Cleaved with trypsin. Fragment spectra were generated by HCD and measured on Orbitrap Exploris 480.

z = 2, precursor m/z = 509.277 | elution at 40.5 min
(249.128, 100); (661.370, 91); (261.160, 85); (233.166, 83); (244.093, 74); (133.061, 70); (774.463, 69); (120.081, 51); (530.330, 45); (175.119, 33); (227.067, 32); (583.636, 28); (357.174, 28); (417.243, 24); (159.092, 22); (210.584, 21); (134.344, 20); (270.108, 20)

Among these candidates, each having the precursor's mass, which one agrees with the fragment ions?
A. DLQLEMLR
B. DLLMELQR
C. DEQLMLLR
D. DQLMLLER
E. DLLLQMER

Answer: D (DQLMLLER).

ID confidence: 0.90
Annotated peaks:
661.370: y5
244.093: b2
774.463: y6
530.330: y4
175.119: y1
227.067: b2-NH3
357.174: b3
417.243: y3